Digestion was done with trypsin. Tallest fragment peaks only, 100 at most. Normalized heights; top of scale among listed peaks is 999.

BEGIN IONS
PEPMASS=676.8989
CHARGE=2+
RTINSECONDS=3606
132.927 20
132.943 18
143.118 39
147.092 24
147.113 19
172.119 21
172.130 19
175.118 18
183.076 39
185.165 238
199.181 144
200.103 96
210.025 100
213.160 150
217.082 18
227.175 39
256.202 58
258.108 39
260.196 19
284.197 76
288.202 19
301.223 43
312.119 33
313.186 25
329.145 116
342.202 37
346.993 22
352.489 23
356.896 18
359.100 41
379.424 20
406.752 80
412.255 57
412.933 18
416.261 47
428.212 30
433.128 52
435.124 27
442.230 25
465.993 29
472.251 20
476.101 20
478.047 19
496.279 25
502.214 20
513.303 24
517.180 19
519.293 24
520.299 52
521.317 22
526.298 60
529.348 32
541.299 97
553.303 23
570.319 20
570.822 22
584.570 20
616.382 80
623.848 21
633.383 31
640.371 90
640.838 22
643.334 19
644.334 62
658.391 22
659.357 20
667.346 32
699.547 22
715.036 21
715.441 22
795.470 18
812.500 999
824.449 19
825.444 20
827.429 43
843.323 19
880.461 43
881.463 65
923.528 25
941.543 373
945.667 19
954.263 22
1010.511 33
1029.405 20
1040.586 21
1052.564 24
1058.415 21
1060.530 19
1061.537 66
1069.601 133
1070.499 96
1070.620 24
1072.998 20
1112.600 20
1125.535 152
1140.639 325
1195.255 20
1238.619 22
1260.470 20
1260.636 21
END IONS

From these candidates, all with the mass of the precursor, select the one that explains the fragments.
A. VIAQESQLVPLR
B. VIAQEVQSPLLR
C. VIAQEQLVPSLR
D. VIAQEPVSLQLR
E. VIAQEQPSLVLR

VIAQEPVSLQLR, listed as D. Number of matched b and y ions: 12 for A, 13 for B, 12 for C, 17 for D and 12 for E.

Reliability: 99%
Peaks accounted for:
| m/z | ion |
|---|---|
| 812.500 | y7+ |
| 941.543 | y8+ |
| 1140.639 | y10+ |
| 185.165 | a2+ |
| 213.160 | b2+ |
| 1069.601 | y9+ |
| 329.145 | AQE internal |
| 541.299 | b5+ |
| 200.103 | AQ internal |
| 616.382 | y5+ |
| 406.752 | y7++ |
| 284.197 | b3+ |
| 526.298 | y9-H2O++ |
| 256.202 | a3+ |
| 412.255 | b4+ |
| 416.261 | y3+ |
| 258.108 | QE internal |
| 529.348 | y4+ |
| 923.528 | y8-H2O+ |
| 313.186 | IAQ internal |
| 442.230 | IAQE internal |
| 513.303 | a5+ |
| 1052.564 | y9-NH3+ |
| 715.441 | y6+ |
| 570.822 | y10++ |
| 288.202 | y2+ |
| 824.449 | b8+ |
| 795.470 | y7-NH3+ |
| 175.118 | y1+ |